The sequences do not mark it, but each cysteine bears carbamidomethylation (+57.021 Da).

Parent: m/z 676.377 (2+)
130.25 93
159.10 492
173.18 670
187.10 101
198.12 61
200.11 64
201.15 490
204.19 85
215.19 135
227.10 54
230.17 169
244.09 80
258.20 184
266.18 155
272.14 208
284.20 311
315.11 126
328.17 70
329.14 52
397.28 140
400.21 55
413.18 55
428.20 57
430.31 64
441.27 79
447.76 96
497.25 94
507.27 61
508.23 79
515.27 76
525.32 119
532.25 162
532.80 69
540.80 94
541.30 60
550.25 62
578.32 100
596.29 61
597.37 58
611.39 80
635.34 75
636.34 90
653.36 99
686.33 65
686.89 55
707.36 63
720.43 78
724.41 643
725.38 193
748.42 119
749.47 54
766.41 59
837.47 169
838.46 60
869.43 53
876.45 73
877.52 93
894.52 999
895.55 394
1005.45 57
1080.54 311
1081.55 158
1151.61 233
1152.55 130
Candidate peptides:
* SIAWGIAQQLHK, near certain, 99%
Mods: none | Monoisotopic mass: 1350.7408 Da | Matched intensity: 73% | Cleavages seen: 9 of 11 | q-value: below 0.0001 | Source protein: Enoyl-[acyl-carrier-protein] reductase [NADH] (fabI, Q93DR0) | Taxon: Trichodesmium erythraeum | Order taken from the database: S1-I2, H11-K12
Fragment annotation:
- y8, 894.52
- a2, 173.18
- y6, 724.41
- Imm-W, 159.10
- b2, 201.15
- y8 isotope, 895.55
- y2, 284.20
- y9, 1080.54
- y10, 1151.61
- b3, 272.14
- y6 isotope, 725.38
- y7, 837.47
- y9 isotope, 1081.55
- y2-H2O, 266.18
- y3, 397.28
- y10 isotope, 1152.55
- y4, 525.32
- y5, 653.36
- y8²⁺, 447.76
- y9²⁺, 540.80
- b5-H2O, 497.25
- y8-NH3, 877.52
- y5-NH3, 636.34
- a3, 244.09
- y4-NH3, 508.23
- b5, 515.27
- y5-H2O, 635.34
- y8-H2O, 876.45
- a4, 430.31
- y6-NH3, 707.36
- y4-H2O, 507.27
- y7 isotope, 838.46

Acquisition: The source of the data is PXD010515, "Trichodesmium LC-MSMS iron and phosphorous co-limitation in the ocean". The sample was obtained from Trichodesmium erythraeum IMS101. Conditions of this sample: strain: IMS101. Protease used: trypsin. The mass spectrometer was Orbitrap Fusion. Fragments were measured at unit resolution, so match them within 0.5 m/z.